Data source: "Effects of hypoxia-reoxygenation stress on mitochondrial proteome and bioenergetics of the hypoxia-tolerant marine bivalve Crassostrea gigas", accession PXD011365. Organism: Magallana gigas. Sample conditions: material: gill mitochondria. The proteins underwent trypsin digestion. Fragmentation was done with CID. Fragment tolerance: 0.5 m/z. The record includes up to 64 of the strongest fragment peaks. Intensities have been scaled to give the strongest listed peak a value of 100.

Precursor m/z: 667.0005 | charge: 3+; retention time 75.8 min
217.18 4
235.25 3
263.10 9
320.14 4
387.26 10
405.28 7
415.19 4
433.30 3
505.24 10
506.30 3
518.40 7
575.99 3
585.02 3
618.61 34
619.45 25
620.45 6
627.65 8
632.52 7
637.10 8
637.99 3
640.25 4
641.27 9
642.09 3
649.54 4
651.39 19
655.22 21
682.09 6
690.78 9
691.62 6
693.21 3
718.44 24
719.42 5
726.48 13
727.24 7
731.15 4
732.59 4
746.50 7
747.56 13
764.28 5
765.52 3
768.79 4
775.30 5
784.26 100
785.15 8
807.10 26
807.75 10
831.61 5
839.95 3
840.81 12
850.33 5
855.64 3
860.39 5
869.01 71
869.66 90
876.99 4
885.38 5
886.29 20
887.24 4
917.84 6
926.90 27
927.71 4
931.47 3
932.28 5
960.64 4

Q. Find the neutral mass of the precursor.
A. With 1.00728 as the proton mass, (m/z − 1.00728) × 3 = 1997.980 Da.

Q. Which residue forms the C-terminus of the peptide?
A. Lysine (K).

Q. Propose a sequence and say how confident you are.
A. FDGIDTDFKELVTEIEK
Probability: 99%

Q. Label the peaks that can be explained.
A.
b2: 263.10
b3: 320.14
b4-18: 415.19
b4: 433.30
y4: 518.40
b10^2: 585.02
y10^2: 618.61
b11^2: 641.27
b12^2: 690.78
y6: 718.44
y6 M+1: 719.42
y12^2: 726.48
b7: 764.28
y13^2: 784.26
y14^2: 840.81
y15^2: 869.01
b16^2 or y16^2: 926.90
y8: 960.64

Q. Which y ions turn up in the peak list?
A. y4, y6, y8, y10, y12, y13, y14 and y15.

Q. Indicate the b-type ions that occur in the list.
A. b2, b3, b4, b7, b10, b11 and b12.

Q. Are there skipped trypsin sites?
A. The sequence shows 1: after K9.

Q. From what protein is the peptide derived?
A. Dynein beta chain, ciliary (CGI_10005381, K1PAG1), residues 1520 to 1536; the same sequence is also encoded elsewhere (other genes: 1).